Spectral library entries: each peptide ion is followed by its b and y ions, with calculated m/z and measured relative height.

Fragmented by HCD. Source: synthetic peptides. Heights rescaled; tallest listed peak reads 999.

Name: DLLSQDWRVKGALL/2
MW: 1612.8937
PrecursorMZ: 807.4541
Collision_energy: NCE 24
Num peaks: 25
229.118 639 b(2)
245.186 150 y(2)
342.202 350 b(3)
373.245 110 y(4)
429.234 210 b(4)
501.340 240 y(5)
557.293 80 b(5)
593.341 110 y(10)++
600.408 60 y(6)
621.336 110 b(10)++
636.857 420 y(11)++
649.846 290 b(11)++
672.320 220 b(6)
685.365 999 b(12)++
693.399 539 y(12)++
741.907 929 b(13)++
749.941 519 y(13)++
756.509 130 y(7)
942.588 300 y(8)
1014.500 140 b(8)
1057.615 180 y(9)
1113.569 300 b(9)
1185.674 140 y(10)
1241.664 210 b(10)
1272.706 200 y(11)

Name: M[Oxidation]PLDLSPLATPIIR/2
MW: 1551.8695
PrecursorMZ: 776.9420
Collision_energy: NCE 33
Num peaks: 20
175.119 130 y(1)
245.095 200 b(2)
288.203 20 y(2)
358.180 210 b(3)
440.784 80 y(8)++
473.206 210 b(4)
484.300 20 y(9)++
498.340 150 y(4)
586.291 110 b(5)
599.388 100 y(5)
670.425 110 y(6)
673.323 60 b(6)
703.424 20 y(13)++
783.509 60 y(7)
880.561 999 y(8)
967.594 579 y(9)
1080.678 230 y(10)
1195.704 330 y(11)
1308.789 90 y(12)
1405.841 20 y(13)

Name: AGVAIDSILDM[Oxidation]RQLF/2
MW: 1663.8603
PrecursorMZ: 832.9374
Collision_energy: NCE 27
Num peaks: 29
166.086 50 y(1)
228.134 549 b(3)
279.170 70 y(2)
299.171 999 b(4)
407.229 20 y(3)
412.255 330 b(5)
527.282 180 b(6)
563.330 140 y(4)
614.314 180 b(7)
629.827 90 b(12)++
683.855 50 y(11)++
693.856 380 b(13)++
710.365 350 y(5)
719.374 30 y(12)++
727.398 150 b(8)
750.398 200 b(14)++
768.908 20 y(13)++
825.392 519 y(6)
840.483 80 b(9)
938.476 709 y(7)
955.509 50 b(10)
1051.560 230 y(8)
1102.545 20 b(11)
1138.593 420 y(9)
1253.620 869 y(10)
1258.646 50 b(12)
1366.703 270 y(11)
1386.705 50 b(13)
1437.741 100 y(12)

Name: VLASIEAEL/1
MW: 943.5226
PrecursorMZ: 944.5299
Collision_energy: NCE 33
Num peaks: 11
132.102 23 y(1)
213.160 999 b(2)
261.145 69 y(2)
284.197 494 b(3)
332.182 57 y(3)
371.229 574 b(4)
461.224 34 y(4)
484.313 69 b(5)
574.308 11 y(5)
613.356 103 b(6)
684.393 46 b(7)

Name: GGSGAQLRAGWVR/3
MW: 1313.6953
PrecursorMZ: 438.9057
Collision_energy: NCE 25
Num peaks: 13
115.050 80 b(2)
175.119 30 y(1)
202.082 40 b(3)
372.717 60 y(6)++
429.259 200 y(7)++
460.267 10 y(3)
493.288 559 y(8)++
517.288 20 y(4)
528.807 450 y(9)++
557.317 999 y(10)++
588.325 40 y(5)
600.833 579 y(11)++
629.344 20 y(12)++

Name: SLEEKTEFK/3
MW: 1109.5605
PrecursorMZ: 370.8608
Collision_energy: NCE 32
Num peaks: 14
147.113 849 y(1)
201.123 400 b(2)
262.639 20 y(4)++
294.181 999 y(2)
326.687 100 y(5)++
330.166 20 b(3)
391.208 40 y(6)++
423.224 150 y(3)
455.729 40 y(7)++
512.271 30 y(8)++
524.271 579 y(4)
652.366 280 y(5)
781.409 150 y(6)
910.452 70 y(7)

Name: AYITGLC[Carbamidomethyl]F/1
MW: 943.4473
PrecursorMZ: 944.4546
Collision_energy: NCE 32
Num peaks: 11
166.086 20 y(1)
235.108 410 b(2)
326.117 999 y(2)
348.192 150 b(3)
439.201 60 y(3)
449.239 120 b(4)
496.222 30 y(4)
506.261 480 b(5)
597.270 130 y(5)
619.345 140 b(6)
710.354 40 y(6)

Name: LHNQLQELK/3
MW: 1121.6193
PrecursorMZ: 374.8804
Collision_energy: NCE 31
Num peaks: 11
147.113 549 y(1)
247.130 60 b(4)++
251.150 999 b(2)
260.197 470 y(2)
303.672 10 b(5)++
365.193 509 b(3)
389.239 110 y(3)
493.252 569 b(4)
517.298 280 y(4)
606.336 50 b(5)
630.382 40 y(5)

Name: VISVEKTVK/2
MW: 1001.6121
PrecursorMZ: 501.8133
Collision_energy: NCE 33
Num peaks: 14
147.113 80 y(1)
213.160 170 b(2)
246.181 20 y(2)
300.192 30 b(3)
347.229 60 y(3)
352.221 10 y(6)++
395.737 120 y(7)++
452.279 90 y(8)++
475.324 70 y(4)
604.366 110 y(5)
703.435 100 y(6)
757.445 20 b(7)
790.467 999 y(7)
903.551 80 y(8)

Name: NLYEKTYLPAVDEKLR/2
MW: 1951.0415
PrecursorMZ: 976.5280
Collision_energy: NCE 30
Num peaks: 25
175.119 50 y(1)
228.134 250 b(2)
288.203 10 y(2)
391.198 290 b(3)
416.298 40 y(3)
520.240 150 b(4)
545.341 170 y(4)
648.335 50 b(5)
660.367 50 y(5)
716.912 130 y(12)++
749.383 150 b(6)
759.436 20 y(6)
781.433 80 y(13)++
830.473 30 y(7)
862.965 170 y(14)++
912.446 80 b(7)
919.507 40 y(15)++
927.526 999 y(8)
1025.530 140 b(8)
1040.610 310 y(9)
1203.673 330 y(10)
1304.721 470 y(11)
1432.816 140 y(12)
1561.858 80 y(13)
1724.922 30 y(14)

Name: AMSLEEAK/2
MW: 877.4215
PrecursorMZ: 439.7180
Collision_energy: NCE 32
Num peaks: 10
147.113 190 y(1)
203.085 180 b(2)
218.150 280 y(2)
290.117 50 b(3)
347.193 180 y(3)
404.199 10 y(7)++
476.235 230 y(4)
589.319 150 y(5)
676.351 999 y(6)
807.392 60 y(7)

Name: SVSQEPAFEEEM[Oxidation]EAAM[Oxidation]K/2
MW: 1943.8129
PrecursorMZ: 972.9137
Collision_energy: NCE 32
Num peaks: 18
147.113 97 y(1)
187.108 694 b(2)
274.140 111 b(3)
294.148 222 y(2)
365.185 264 y(3)
402.198 208 b(4)
436.222 236 y(4)
531.241 486 b(5)
565.265 139 y(5)
707.797 541 y(12)++
712.300 139 y(6)
841.343 180 y(7)
970.386 208 y(8)
1099.428 278 y(9)
1246.497 236 y(10)
1317.534 111 y(11)
1414.587 999 y(12)
1543.629 139 y(13)

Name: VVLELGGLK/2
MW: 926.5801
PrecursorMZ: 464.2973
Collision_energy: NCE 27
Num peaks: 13
147.113 20 y(1)
199.144 340 b(2)
260.197 10 y(2)
312.228 30 b(3)
317.218 20 y(3)
365.229 50 y(7)++
374.240 70 y(4)
414.763 20 y(8)++
441.271 10 b(4)
487.324 150 y(5)
616.366 200 y(6)
729.451 999 y(7)
828.519 120 y(8)

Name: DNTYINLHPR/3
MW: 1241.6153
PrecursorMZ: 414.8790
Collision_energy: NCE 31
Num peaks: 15
175.119 190 y(1)
205.119 90 y(3)++
230.077 200 b(2)
261.661 60 y(4)++
272.172 999 y(2)
318.682 210 y(5)++
331.125 30 b(3)
375.224 330 y(6)++
409.231 500 y(3)
456.756 90 y(7)++
507.280 20 y(8)++
522.315 350 y(4)
636.358 809 y(5)
749.442 360 y(6)
912.505 40 y(7)